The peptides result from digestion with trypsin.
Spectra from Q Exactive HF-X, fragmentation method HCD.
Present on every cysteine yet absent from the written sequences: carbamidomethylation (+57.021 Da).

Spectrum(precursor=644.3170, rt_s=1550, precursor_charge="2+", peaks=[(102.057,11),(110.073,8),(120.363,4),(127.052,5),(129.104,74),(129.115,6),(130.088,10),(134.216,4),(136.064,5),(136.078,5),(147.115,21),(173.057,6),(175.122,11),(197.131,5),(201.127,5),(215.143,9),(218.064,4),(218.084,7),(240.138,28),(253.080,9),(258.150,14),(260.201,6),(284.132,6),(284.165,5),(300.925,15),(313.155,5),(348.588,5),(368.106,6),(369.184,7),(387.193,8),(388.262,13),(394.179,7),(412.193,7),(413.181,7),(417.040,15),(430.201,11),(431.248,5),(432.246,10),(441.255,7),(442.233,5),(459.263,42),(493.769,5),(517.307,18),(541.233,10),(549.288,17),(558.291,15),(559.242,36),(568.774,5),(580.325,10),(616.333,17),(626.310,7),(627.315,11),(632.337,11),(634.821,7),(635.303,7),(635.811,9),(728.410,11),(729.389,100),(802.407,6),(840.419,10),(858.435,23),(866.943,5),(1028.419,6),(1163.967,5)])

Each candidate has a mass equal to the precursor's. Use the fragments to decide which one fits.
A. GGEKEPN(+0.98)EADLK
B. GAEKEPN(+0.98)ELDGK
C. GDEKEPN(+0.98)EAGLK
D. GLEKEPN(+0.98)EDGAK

Answer: C, GDEKEPN(+0.98)EAGLK.

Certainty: confident
Peak labels:
102.06 → imm. E
129.10 → y1-H2O
130.09 → y1-NH3
147.12 → y1
173.06 → b2
240.14 → int EK-H2O
258.15 → int EK
260.20 → y2
369.18 → int EKE-H2O
387.19 → int EKE
388.26 → y4
412.19 → b4-H2O
430.20 → b4
493.77 → y9 2+
517.31 → y5
541.23 → b5-H2O
549.29 → y10-H2O 2+
558.29 → y10 2+
559.24 → b5
632.34 → y6
729.39 → y7
840.42 → y8-H2O
858.44 → y8